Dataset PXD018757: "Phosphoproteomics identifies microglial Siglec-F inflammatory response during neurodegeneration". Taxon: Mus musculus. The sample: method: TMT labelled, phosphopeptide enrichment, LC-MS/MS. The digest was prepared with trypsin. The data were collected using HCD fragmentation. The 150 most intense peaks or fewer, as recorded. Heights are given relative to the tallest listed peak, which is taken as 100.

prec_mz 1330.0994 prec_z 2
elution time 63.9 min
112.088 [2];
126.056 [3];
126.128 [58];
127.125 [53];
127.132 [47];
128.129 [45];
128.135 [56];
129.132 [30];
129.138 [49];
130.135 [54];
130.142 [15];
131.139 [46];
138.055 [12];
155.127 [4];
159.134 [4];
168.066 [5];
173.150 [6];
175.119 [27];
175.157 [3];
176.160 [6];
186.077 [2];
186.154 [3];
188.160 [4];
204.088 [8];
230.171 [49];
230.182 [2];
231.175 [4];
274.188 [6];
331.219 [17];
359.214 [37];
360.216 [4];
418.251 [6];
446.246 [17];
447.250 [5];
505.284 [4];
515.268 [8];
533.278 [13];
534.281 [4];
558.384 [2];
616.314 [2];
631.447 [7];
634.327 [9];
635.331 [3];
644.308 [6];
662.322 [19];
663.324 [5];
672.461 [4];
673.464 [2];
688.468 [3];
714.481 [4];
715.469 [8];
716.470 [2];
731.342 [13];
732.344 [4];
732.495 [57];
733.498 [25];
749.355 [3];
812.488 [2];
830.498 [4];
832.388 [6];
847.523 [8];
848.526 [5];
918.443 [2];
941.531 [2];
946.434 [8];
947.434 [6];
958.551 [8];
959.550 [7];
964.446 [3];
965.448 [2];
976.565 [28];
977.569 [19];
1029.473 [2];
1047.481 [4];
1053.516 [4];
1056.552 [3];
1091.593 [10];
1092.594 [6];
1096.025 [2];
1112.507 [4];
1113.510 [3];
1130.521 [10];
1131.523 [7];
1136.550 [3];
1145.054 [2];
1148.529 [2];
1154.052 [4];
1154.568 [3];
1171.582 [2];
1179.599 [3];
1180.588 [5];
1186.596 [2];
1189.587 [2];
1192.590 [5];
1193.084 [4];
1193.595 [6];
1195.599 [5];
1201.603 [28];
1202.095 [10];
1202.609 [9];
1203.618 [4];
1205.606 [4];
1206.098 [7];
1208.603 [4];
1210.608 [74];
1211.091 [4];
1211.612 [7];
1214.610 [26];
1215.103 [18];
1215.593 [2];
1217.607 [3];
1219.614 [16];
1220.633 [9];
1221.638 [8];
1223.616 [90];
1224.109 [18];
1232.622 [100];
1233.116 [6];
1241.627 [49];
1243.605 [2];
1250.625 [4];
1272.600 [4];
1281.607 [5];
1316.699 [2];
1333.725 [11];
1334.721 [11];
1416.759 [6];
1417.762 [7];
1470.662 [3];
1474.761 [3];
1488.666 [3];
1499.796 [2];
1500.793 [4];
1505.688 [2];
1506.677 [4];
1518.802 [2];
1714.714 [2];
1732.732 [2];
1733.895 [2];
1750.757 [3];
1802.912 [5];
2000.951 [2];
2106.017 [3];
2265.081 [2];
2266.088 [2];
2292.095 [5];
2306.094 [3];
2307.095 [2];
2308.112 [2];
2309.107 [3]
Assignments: {"112.088": "R-NH3 immonium", "126.128": "reporter", "127.125": "reporter", "127.132": "reporter", "128.129": "reporter", "128.135": "reporter", "129.132": "reporter", "129.138": "reporter", "130.135": "reporter", "130.142": "reporter", "131.139": "reporter", "175.119": "y1", "230.171": "tag ion", "231.175": "tag ion isotope", "274.188": "y2", "331.219": "a1", "359.214": "b1", "360.216": "b1 isotope", "418.251": "a2", "446.246": "b2", "447.250": "b2 isotope", "505.284": "a3", "515.268": "b3-H2O", "533.278": "b3", "534.281": "b3 isotope", "558.384": "internal TK(tmt)V", "631.447": "y3", "634.327": "a4", "635.331": "a4 isotope", "644.308": "b4-H2O", "662.322": "b4", "663.324": "b4 isotope", "714.481": "y4-H2O", "715.469": "y4-NH3", "716.470": "y4-NH3 isotope", "731.342": "b5-H2O", "732.344": "b5-H2O isotope", "732.495": "y4", "733.498": "y4 isotope", "749.355": "b5", "830.498": "y5-NH3", "832.388": "b6-H2O", "847.523": "y5", "848.526": "y5 isotope", "946.434": "b7-H2O", "947.434": "b7-H2O isotope", "958.551": "y6-H2O", "959.550": "y6-H2O isotope", "964.446": "b7", "965.448": "b7 isotope", "976.565": "y6", "977.569": "y6 isotope", "1047.481": "b8-H3PO4", "1091.593": "y7", "1092.594": "y7 isotope", "1220.633": "y8", "1221.638": "y8 isotope", "1316.699": "y9-NH3", "1333.725": "y9", "1334.721": "y9 isotope", "1416.759": "y10-H3PO4", "1417.762": "y10-H3PO4 isotope"}
Proposed peptide: (tmt)-ESSESTNT(ph)T(ph)IEDEDTK(tmt)VR
Est. probability: 0.90
Other contenders: (tmt)-ESSEST(ph)NTT(ph)IEDEDTK(tmt)VR, 0.10
Modifications: a TMT 6/10/11-plex tag on the N-terminus, phosphorylation on T8, phosphorylation on T9 and a TMT 6/10/11-plex tag on K16 | Formula: C96[13C]8H175N25[15N]2O49P2 | Calculated mass: 2658.1716 Da | Mass error: +4.7 ppm | Order not shown by the fragments: T6-N7